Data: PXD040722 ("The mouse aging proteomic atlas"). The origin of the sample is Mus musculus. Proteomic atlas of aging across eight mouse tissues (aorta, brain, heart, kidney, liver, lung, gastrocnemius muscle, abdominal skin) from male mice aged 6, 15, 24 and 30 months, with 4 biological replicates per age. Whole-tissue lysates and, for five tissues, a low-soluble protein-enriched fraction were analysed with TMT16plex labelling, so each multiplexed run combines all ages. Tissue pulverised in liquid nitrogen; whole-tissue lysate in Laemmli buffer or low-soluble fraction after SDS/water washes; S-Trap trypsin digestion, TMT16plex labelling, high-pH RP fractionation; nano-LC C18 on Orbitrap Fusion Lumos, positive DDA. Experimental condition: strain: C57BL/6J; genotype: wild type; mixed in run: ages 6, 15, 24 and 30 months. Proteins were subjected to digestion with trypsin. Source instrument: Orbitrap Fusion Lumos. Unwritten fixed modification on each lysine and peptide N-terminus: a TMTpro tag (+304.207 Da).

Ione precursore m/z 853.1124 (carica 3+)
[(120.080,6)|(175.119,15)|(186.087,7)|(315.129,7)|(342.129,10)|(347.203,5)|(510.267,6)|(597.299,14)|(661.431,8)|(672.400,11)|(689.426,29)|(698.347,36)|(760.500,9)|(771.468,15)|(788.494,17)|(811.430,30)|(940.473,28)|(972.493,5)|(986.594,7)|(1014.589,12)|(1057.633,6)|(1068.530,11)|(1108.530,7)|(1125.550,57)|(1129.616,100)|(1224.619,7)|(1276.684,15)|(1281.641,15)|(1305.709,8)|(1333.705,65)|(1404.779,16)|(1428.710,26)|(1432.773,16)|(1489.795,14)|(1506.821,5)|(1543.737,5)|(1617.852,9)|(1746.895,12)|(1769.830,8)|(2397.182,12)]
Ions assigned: 175.119 is y1 | 347.203 is y3 | 510.267 is y4 | 597.299 is y5 | 698.347 is y6 | 811.430 is y7 | 940.473 is y8 | 1068.530 is y9 | 1125.550 is y10 | 1224.619 is y11 | 1281.641 is y12 | 1428.710 is y13 | 1543.737 is y14 | 1769.830 is y16 | 689.426 is b3 | 788.494 is b4 | 1014.589 is b6 | 1129.616 is b7 | 1276.684 is b8 | 1333.705 is b9 | 1432.773 is b10 | 1489.795 is b11 | 1617.852 is b12 | 1746.895 is b13 | 1108.530 is y10-NH3 | 672.400 is b3-NH3 | 771.468 is b4-NH3 | 661.431 is a3 | 760.500 is a4 | 986.594 is a6 | 1305.709 is a9 | 1404.779 is a10 | 186.087 is int GQ | 315.129 is int GQE | 342.129 is int PED | 120.080 is immonium F
Proposed peptides:
  RVEVPEDFGVGQEITSYTAR | almost certain
Mods: only the fixed ones
Molecular formula: C106[13C]7H178N28[15N]2O37
Share of listed intensity explained: 96%
Bond coverage: 15 of 19
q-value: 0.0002
Protein: Cadherin-1 (Cdh1, P09803)
Residues: 494-513
Residues the ladder does not order: R1-E3, P5-E6, T18-A19